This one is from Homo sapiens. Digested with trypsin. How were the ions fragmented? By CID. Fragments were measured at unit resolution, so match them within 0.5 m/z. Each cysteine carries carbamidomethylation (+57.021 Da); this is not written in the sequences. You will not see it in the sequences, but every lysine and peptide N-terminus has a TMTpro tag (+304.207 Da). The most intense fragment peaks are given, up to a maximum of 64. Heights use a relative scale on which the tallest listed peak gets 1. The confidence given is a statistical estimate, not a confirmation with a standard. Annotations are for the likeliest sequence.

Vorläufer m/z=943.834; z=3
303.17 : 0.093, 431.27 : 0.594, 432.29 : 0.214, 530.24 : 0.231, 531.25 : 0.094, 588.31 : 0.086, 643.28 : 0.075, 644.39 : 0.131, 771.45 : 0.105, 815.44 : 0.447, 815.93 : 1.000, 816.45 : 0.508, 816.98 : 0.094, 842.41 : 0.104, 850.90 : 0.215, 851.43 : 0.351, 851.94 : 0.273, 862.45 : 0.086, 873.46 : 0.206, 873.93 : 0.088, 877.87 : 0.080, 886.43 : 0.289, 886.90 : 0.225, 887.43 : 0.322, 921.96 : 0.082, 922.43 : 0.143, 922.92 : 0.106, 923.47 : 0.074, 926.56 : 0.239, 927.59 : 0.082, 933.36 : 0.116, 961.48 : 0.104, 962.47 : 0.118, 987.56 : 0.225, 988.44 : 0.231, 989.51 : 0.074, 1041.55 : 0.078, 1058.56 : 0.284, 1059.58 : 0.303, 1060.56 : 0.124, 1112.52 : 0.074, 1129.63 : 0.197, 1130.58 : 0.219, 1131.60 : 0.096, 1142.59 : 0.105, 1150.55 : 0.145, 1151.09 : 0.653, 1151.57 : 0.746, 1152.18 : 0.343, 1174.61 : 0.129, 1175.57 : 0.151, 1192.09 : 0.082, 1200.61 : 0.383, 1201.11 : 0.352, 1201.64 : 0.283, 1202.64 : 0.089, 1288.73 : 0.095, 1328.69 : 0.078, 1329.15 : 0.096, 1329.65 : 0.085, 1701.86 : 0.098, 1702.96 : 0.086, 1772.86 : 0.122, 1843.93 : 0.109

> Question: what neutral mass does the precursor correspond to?
From (m/z − 1.00728) × 3 we get 2828.480 Da.

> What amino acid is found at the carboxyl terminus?
Arginine (R).

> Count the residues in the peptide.
Number of residues: 23.

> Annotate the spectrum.
303.17  y2+ +QR
431.27  y3+ +Q
530.24  y4+ +V
643.28  y5+ +L
771.45  y6+ +Q
987.56  y8+ +TD
1058.56  y9+ +A
1129.63  y10+ +A
1200.61  y11+ +A
862.45  b5+
961.48  b6+ +V
1174.61  b8+ +NV
644.39  b9++ +L
815.93  b12++ +DNL
851.43  b13++ +A
886.90  b14++ +A
922.43  b15++ +A
1151.09  b19++
1328.69  b22++ +VQQ
1041.55  y9-NH3+
1112.52  y10-NH3+
432.29  y3+ isotope
531.25  y4+ isotope

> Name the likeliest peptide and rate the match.
1) LEEGEVNVLDNLAAATDQLVQQR (0.99)

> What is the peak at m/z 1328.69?
You are looking at b22++ at m/z 1328.69, which corresponds to the first 22 residues (LEEGEVNVLDNLAAATDQLVQQ), charge 2+.

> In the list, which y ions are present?
y2, y3, y4, y5, y6, y8, y9, y10 and y11.